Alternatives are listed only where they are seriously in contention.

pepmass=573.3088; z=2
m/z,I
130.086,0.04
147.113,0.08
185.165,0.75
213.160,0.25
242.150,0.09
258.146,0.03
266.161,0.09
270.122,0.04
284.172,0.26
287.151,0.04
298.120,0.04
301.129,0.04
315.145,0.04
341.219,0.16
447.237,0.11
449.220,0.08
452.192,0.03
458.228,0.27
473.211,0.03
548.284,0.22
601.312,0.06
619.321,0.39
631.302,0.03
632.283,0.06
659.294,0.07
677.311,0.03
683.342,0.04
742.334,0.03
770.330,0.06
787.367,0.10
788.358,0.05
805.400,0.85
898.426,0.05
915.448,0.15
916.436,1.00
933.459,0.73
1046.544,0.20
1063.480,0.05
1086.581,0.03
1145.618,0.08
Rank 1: VIQWATYHK
Chance of being right: 0.99
Precursor mass error: +0.1 ppm
Cleavages seen: 8 of 8
Protein: S-phase kinase-associated protein 1 (LOC118263681, S4WXF0)
Species: Spodoptera frugiperda
Observed mass: 1144.603 Da
Residues the ladder does not order: none
Fragment matches: y7-NH3 916.436; y6 805.400; a2 185.165; y7 933.459; y5 619.321; y7-H2O++ 458.228; y2 284.172; b2 213.160; y4 548.284; y8 1046.544; b3 341.219; y7-H2O 915.448; y3 447.237; int IQ 242.150; y2-H2O 266.161; precursor 1145.618; y1 147.113; y5-H2O 601.312; int QW-CO 287.151; int YH 301.129; y1-NH3 130.086; int QW 315.145; int ATYH 473.211

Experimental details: The study covers Spodoptera frugiperda and Trichoplusia ni. Recorded for this sample: strain: High Five; material: cells; extract: tryptic peptides, high pH reversed-phase prefractionated; method: MaxQuant Andromeda peak list, HCD FTMS. Digestion enzyme: trypsin. Where isotope peaks gave a fragment's charge, it was converted to its singly charged m/z.